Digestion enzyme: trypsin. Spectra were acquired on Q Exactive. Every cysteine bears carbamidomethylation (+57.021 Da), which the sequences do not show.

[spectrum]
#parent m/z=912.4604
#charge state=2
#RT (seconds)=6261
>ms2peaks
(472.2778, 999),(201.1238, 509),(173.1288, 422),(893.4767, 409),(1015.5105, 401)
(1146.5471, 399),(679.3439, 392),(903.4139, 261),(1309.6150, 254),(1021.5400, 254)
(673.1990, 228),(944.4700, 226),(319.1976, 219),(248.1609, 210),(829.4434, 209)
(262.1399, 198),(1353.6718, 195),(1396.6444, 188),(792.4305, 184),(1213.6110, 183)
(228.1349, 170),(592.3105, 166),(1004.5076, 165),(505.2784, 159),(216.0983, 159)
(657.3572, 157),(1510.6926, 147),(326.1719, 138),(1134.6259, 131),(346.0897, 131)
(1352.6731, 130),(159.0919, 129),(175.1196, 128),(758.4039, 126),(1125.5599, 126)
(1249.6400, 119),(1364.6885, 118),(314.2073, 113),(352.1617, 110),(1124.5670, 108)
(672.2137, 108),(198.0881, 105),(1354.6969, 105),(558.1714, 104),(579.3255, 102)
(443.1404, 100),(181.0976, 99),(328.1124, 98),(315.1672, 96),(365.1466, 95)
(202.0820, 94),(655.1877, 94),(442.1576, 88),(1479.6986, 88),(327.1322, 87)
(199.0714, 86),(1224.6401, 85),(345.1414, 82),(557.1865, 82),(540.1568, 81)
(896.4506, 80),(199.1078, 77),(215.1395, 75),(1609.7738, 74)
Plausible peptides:
#1 SLLNSYMADATGQPLDK	highly likely
Modified residues: none
Error: +16.0 ppm
Explained intensity: 42%
Peak identities:
- a2, 173.1288
- b2, 201.1238
- y2, 262.1399
- b3, 314.2073
- internal-LNS, 315.1672
- internal-PLD, 326.1719
- internal-DATG, 345.1414
- internal-NSY, 365.1466
- y4, 472.2778
- y6, 657.3572
- y7, 758.4039
- y8, 829.4434
- y9, 944.4700
- y10, 1015.5105
- y11, 1146.5471
- y12, 1309.6150
- y13, 1396.6444
- y14, 1510.6926